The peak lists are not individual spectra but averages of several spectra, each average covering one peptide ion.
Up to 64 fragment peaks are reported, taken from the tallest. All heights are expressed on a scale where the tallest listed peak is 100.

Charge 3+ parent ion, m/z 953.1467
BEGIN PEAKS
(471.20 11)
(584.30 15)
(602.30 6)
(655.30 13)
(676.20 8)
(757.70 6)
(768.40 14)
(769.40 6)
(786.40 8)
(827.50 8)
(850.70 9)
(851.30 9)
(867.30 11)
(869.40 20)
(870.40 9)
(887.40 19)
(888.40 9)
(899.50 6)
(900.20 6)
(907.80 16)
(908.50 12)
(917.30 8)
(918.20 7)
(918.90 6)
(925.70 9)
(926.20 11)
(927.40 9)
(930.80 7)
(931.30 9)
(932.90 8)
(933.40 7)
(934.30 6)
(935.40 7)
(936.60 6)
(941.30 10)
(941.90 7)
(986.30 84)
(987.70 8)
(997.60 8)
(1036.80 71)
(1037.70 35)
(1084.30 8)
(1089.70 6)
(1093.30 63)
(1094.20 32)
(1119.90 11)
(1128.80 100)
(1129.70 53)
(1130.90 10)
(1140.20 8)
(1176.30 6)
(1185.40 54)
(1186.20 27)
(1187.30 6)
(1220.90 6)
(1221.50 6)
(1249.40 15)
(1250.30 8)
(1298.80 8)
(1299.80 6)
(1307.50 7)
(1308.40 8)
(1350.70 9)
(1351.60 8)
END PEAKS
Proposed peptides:
1) SGTDGAIALTGVDDAYPLEEFQHLLPK, 0.99
Calculated monoisotopic mass: 2856.4182 Da
Source protein: Xaa-Pro aminopeptidase 3 (Xpnpep3, B5DEQ3)
Taxon: Rattus norvegicus
Order taken from the database: S1-D4, G11-V12, D13-Y16, P17-K27
Peak labels:
1350.70 y11+
907.80 y15++
986.30 y17++
1036.80 y18++
1093.30 y19++
1128.80 y20++
1185.40 y21++
1220.90 y22++
1249.40 y23++
602.30 b7+
786.40 b9+
887.40 b10+
471.20 b6-H2O+
584.30 b7-H2O+
655.30 b8-H2O+
768.40 b9-H2O+
869.40 b10-H2O+
850.70 y14++ or b18-H2O++
769.40 b9-H2O+ isotope
870.40 b10-H2O+ isotope
888.40 b10+ isotope
1351.60 y11+ isotope

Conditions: organism=Rattus norvegicus. The technique used to fragment the peptides was CID. Expect fragment mass errors of up to 0.5 m/z.